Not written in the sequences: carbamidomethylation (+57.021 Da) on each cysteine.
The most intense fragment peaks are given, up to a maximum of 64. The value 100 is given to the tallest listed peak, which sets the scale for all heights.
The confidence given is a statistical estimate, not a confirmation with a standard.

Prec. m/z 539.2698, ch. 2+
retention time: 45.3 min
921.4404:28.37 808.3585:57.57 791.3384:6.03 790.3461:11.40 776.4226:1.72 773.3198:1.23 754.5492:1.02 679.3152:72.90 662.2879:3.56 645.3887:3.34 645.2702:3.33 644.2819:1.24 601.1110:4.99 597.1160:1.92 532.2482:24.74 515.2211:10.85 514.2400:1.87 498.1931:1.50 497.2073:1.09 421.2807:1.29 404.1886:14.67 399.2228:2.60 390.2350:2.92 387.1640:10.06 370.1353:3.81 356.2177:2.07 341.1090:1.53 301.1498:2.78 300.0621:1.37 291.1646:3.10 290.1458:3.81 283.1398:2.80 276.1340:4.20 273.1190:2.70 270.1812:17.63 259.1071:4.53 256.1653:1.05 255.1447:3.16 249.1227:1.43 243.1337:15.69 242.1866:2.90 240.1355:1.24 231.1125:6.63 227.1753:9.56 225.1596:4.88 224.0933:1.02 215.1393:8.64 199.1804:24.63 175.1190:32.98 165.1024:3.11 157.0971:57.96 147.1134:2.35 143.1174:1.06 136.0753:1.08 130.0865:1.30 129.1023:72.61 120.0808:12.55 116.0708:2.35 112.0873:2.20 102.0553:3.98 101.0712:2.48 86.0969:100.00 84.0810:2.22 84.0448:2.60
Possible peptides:
1) (+43.01)-LLEFQNDR, 90%
Backbone bonds with an ion: 7 of 7; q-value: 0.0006; Measured neutral mass: 1076.525 Da; Residues the ladder does not order: none
Peak identities: 84.0448 -> imm. E-H2O, 86.0969 -> imm. L/I, 101.0712 -> imm. Q, 102.0553 -> imm. E, 112.0873 -> imm. R-NH3, 120.0808 -> imm. F, 129.1023 -> a1, 157.0971 -> b1, 175.1190 -> y1, 215.1393 -> internal-LE-CO, 242.1866 -> a2, 243.1337 -> internal-LE, 270.1812 -> b2, 273.1190 -> y2-NH3, 276.1340 -> internal-FQ, 290.1458 -> y2, 387.1640 -> y3-NH3, 399.2228 -> b3, 404.1886 -> y3, 514.2400 -> y4-H2O, 515.2211 -> y4-NH3, 532.2482 -> y4, 662.2879 -> y5-NH3, 679.3152 -> y5, 790.3461 -> y6-H2O, 791.3384 -> y6-NH3, 808.3585 -> y6, 921.4404 -> y7

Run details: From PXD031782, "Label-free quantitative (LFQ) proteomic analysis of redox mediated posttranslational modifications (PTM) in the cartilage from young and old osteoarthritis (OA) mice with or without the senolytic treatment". Organism of origin: Mus musculus. Conditions of this sample: strain: C57BL/6; material: knee joint cartilage; health: osteoarthritis (anterior cruciate ligament transection). Cleavage enzyme: trypsin. Acquisition was done on Q Exactive HF.